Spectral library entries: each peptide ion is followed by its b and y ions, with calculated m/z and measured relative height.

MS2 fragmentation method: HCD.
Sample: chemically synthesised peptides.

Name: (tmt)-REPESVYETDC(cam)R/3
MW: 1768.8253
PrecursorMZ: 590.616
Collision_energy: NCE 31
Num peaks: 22
175.119 4 y1
258.161 7 b2++
335.150 67 y2
371.208 8 b4++
414.724 5 b5++
422.169 1 y6++
450.177 1 y3
464.258 5 b6++
515.314 1 b2
545.790 6 b7++
551.224 7 y4
610.311 13 b8++
660.835 4 b9++
680.267 6 y5
718.349 100 b10++
798.364 3 b11++
828.441 1 b5
843.330 10 y6
927.510 3 b6
942.399 2 y7
1029.431 4 y8
1255.526 4 y10

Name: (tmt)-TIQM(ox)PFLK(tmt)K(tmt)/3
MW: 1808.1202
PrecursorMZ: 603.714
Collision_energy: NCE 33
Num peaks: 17
331.218 47 b1
367.270 13 y2++
376.276 43 y1
423.812 17 y3++
444.302 41 b2
497.347 4 y4++
545.873 100 y5++
572.361 75 b3
619.391 14 y6++
683.420 12 y7++
717.433 10 b8++
719.396 18 b4
733.534 18 y2
739.962 11 y8++
846.618 8 y3
1090.739 14 y5
1433.859 3 b8

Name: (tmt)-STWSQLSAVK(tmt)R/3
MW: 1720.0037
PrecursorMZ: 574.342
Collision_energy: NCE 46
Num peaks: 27
175.119 100 y1
266.692 2 y2++
316.226 4 y3++
317.202 40 b1
351.745 5 y4++
395.261 6 y5++
418.250 77 b2
451.803 5 y6++
515.832 5 y7++
532.377 6 y2
559.348 11 y8++
604.329 54 b3
631.445 4 y3
652.388 8 y9++
691.361 53 b4
702.482 13 y4
702.912 8 y10++
789.514 27 y5
819.420 41 b5
902.598 16 y6
932.504 11 b6
1019.536 11 b7
1030.657 10 y7
1090.573 6 b8
1117.689 24 y8
1189.641 2 b9
1303.768 4 y9

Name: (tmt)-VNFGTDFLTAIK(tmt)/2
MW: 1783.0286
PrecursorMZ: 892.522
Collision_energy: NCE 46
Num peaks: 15
329.239 100 b1
376.276 90 y1
443.282 95 b2
489.360 32 y2
560.397 24 y3
590.350 23 b3
647.371 23 b4
661.445 18 y4
748.419 10 b5
774.529 5 y5
863.446 92 b6
921.597 3 y6
1010.514 18 b7
1123.599 6 b8
1224.646 2 b9

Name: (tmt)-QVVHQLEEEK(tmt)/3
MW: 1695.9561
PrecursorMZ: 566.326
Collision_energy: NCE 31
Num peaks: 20
347.216 29 b4++
358.229 3 b1
376.276 34 y1
411.245 100 b5++
457.297 10 b2
467.787 38 b6++
502.777 4 y6++
505.318 25 y2
532.309 38 b7++
556.366 32 b3
571.306 8 y7++
596.830 16 b8++
634.361 41 y3
661.351 8 b9++
670.375 3 y9++
693.424 38 b4
763.404 60 y4
821.483 3 b5
876.488 51 y5
1004.546 10 y6

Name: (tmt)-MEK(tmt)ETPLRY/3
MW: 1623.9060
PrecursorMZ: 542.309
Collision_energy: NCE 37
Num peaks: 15
182.081 10 y1
338.182 3 y2
361.211 7 b1
424.259 15 b3++
488.781 52 b4++
490.253 12 b2
539.304 100 b5++
548.319 18 y4
568.337 14 y7++
587.831 6 b6++
632.859 14 y8++
644.373 53 b7++
649.367 19 y5
778.409 8 y6
1077.601 3 b5

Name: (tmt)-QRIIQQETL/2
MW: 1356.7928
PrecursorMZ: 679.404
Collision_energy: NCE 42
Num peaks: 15
132.102 50 y1
233.150 64 y2
358.229 43 b1
370.753 34 b4++
434.782 98 b5++
498.811 100 b6++
514.330 50 b2
563.333 80 b7++
613.856 16 b8++
627.414 20 b3
740.498 32 b4
868.557 43 b5
996.615 12 b6
1000.579 5 y8
1125.658 9 b7

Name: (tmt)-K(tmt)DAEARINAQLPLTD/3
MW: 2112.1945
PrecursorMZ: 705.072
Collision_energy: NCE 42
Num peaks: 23
134.045 11 y1
235.092 41 y2
294.218 4 b1++
348.177 3 y3
351.731 34 b2++
387.250 4 b3++
445.229 9 y4
451.771 10 b4++
487.290 6 b5++
565.340 11 b6++
587.428 8 b1
621.882 2 b7++
678.904 20 b8++
702.455 22 b2
714.422 29 b9++
773.492 2 b3
778.451 100 b10++
834.994 10 b11++
883.520 5 b12++
902.535 9 b4
940.062 1 b13++
973.572 2 b5
1129.673 1 b6

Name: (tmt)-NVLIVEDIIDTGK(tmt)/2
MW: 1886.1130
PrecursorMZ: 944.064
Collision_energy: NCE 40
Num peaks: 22
344.213 82 b1
376.276 16 y1
433.297 22 y2
443.282 87 b2
534.345 56 y3
556.366 100 b3
649.372 22 y4
669.450 50 b4
762.456 15 y5
768.518 15 b5
875.540 13 y6
897.561 7 b6
990.567 7 y7
1012.588 28 b7
1119.609 8 y8
1125.672 5 b8
1218.678 10 y9
1238.756 2 b9
1331.762 5 y10
1353.783 3 b10
1444.846 2 y11
1543.914 1 y12

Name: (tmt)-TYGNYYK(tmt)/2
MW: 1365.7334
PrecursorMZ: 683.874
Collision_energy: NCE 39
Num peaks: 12
331.218 100 b1
376.276 93 y1
494.281 38 b2
539.339 71 y2
551.303 29 b3
665.346 61 b4
702.402 37 y3
816.445 20 y4
828.409 49 b5
873.467 46 y5
991.472 26 b6
1036.530 44 y6